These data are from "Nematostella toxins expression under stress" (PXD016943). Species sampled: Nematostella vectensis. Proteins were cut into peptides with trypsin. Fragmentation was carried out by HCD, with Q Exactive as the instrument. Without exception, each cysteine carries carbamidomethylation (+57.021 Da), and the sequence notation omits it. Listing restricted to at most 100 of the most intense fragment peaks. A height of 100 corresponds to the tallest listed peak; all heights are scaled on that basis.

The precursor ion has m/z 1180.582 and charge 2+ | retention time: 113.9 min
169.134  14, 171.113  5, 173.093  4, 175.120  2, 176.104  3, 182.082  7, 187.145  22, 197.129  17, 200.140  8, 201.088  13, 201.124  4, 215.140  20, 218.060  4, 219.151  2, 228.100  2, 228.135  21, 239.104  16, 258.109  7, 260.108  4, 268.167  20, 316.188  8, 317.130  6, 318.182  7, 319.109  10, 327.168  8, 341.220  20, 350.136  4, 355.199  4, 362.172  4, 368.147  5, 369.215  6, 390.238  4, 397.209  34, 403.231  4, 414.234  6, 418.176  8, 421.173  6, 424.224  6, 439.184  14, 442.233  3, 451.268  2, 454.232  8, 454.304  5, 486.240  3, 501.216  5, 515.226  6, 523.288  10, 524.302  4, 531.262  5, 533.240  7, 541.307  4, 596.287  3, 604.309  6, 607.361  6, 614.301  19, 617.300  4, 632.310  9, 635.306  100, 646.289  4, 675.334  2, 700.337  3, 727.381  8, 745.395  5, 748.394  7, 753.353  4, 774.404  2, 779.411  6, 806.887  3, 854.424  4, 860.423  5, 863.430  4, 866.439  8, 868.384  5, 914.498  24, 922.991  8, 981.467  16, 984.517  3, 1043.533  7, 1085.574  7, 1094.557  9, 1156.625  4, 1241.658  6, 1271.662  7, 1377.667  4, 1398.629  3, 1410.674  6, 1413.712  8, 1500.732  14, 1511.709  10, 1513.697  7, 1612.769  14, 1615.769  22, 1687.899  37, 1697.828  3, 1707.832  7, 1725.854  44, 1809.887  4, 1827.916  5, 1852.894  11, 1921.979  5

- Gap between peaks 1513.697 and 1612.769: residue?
  The gap amounts to 99.072; the matching residue is valine (V) at residue mass 99.068.

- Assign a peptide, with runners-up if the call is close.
  TLTGCVIDSGDGVTHVIPVAEGY
Assignment confidence: almost certain, 99%

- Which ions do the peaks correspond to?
  int VA	171.113
int AE-CO	173.093
y1	182.082
a2	187.145
b2-H2O	197.129
int AE	201.088
int VT	201.124
b2	215.140
int GC	218.060
y2	239.104
int AEG	258.109
int CV	260.108
int PVA	268.167
b3	316.188
int GCV	317.130
int TGC	319.109
y3-H2O	350.136
b4-H2O	355.199
y3	368.147
int PVAE	397.209
int TGCV	418.176
y4-H2O	421.173
y4	439.184
int THVI	451.268
int PVAEG	454.232
b5-H2O	515.226
b5	533.240
b6-H2O	614.301
y6-H2O	617.300
b6	632.310
y6	635.306
b7-H2O	727.381
b7	745.395
y7	748.394
b16(2+)	806.887
b17-H2O(2+)	854.424
b8	860.423
b17(2+)	863.430
y9	984.517
y10	1085.574
y12	1241.658
y14	1413.712
y15	1500.732
b15	1513.697
b16	1612.769
y16	1615.769
b17-H2O	1707.832
b17	1725.854
y18	1827.916
b19	1921.979